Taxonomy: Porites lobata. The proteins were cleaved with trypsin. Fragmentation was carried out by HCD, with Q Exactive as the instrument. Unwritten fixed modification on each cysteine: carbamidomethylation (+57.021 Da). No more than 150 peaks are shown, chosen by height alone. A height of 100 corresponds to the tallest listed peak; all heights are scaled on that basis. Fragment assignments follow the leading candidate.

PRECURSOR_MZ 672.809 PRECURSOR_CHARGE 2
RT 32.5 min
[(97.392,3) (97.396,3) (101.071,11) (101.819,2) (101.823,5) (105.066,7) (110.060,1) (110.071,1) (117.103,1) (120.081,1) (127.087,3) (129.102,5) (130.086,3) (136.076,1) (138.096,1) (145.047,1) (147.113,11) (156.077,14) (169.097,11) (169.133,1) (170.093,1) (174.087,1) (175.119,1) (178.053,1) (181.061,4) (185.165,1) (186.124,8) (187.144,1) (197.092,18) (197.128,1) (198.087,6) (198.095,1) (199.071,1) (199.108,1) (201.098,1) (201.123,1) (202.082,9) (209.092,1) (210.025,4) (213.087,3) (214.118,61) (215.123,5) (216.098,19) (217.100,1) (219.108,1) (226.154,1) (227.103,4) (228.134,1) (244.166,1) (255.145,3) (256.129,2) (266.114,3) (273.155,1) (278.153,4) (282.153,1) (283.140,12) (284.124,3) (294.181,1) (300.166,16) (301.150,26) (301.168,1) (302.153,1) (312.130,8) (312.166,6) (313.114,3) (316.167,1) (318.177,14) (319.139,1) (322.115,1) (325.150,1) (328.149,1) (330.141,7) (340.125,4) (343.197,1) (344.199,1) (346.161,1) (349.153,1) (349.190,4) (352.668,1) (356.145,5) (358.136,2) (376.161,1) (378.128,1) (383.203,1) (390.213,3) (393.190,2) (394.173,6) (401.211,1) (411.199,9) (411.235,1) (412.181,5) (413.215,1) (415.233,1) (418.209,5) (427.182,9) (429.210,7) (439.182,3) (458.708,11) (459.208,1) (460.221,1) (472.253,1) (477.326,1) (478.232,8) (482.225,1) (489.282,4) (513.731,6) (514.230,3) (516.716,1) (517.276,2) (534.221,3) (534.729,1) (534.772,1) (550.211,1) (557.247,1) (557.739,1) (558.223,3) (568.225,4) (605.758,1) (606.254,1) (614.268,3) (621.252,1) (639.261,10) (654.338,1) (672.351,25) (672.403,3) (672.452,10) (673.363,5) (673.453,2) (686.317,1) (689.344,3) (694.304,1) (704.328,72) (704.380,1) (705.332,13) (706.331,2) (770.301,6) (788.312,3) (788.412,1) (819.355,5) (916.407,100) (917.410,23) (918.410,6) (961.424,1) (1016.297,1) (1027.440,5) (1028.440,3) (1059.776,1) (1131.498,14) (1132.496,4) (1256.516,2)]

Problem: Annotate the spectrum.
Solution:
101.071 imm. Q
129.102 y1-H2O
130.086 y1-NH3
147.113 y1
174.087 internal NS-CO
186.124 a2
197.092 b2-NH3
198.087 internal SQ-H2O
198.095 b2-NH3 M+1
199.108 internal PE-CO
202.082 internal NS
209.092 internal PE-H2O
213.087 internal PD
214.118 b2
215.123 b2 M+1
216.098 internal SQ
217.100 internal SQ M+1
227.103 internal PE
273.155 a3
278.153 y2
283.140 b3-H2O
284.124 b3-NH3
301.150 b3
302.153 b3 M+1
312.130 internal NSQ-H2O
330.141 internal NSQ
349.190 y3
352.668 y6++
356.145 internal PEE
401.211 a4
411.199 b4-H2O
412.181 b4-NH3
427.182 internal PEEA
429.210 b4
439.182 internal PDPE
458.708 y8++
459.208 y8++ M+1
460.221 y4-H2O
478.232 y4
513.731 y9-H2O++
514.230 y9-H2O++ M+1
557.247 y10-H2O++
557.739 y10-NH3++
558.223 internal PEEAM
568.225 internal PDPEE
614.268 y11-H2O++
639.261 internal PDPEEA
686.317 y6-H2O
704.328 y6
705.332 y6 M+1
706.331 y6 M+2
819.355 y7
916.407 y8
917.410 y8 M+1
918.410 y8 M+2
1027.440 y9-NH3
1028.440 y9-NH3 M+1
1131.498 y10
1132.496 y10 M+1

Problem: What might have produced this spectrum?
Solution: VNSQPDPEEAMK (prob. 99%)

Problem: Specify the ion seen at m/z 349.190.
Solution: The ion at m/z 349.190 is y3, corresponding to the last 3 residues (AMK), charge 1+.

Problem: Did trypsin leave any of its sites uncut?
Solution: It has none.

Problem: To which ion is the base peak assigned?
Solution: Ion: y8. m/z: 916.407. Corresponds to the last 8 residues (PDPEEAMK), charge 1+.